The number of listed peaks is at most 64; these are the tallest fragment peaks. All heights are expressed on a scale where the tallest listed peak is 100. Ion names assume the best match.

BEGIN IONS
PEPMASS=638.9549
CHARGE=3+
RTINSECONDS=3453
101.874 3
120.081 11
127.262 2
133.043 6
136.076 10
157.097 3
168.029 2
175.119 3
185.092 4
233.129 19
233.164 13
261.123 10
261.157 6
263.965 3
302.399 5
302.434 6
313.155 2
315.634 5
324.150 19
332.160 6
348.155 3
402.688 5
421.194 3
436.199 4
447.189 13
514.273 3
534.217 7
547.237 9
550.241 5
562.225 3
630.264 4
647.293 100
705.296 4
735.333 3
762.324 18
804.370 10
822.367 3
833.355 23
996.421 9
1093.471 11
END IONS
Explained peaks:
- 175.119: y(1) +R
- 436.199: y(3) +TC[+57.0215]
- 550.241: y(4) +N
- 647.293: y(5) +P
- 324.150: y(5)++
- 762.324: y(6) +D
- 833.355: y(7) +A
- 996.421: y(8) +Y
- 1093.471: y(9) +P
- 547.237: y(9)++
- 261.157: b(2) +FL
- 421.194: b(3) +C[+57.0215]
- 630.264: y(5)-NH3
- 315.634: y(5)-NH3++
- 804.370: b(8)-H2O
- 233.164: a(2)
- 157.097: internal-GV
- 185.092: internal-SP
- 233.129: internal-PY-CO
- 261.123: internal-PY
- 332.160: internal-PYA
- 348.155: internal-SPY
- 447.189: internal-PYAD
- 120.081: F immonium
- 133.043: C(cam) immonium
- 136.076: Y immonium
First choice: FLC[+57.0215]TGGVSPYADPNTC[+57.0215]R
Estimated confidence: secure
Mods: carbamidomethylation on C3 and carbamidomethylation on C16 | Mass error: +1.5 ppm | Explained intensity: 86% | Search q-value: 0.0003 | From protein: Complement factor B (CFB, P00751) | Position in protein: 680-696 | Protein's organism: Homo sapiens | Precursor neutral mass: 1913.843 Da | Residues the ladder does not order: F1-L2, T4-S8, T15-C16

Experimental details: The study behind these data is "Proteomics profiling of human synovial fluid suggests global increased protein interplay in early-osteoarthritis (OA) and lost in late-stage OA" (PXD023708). The sample analysed here came from Homo sapiens. Sample details: material: synovial fluid. Enzyme used for proteolysis: trypsin. These are HCD spectra acquired on Q Exactive HF-X.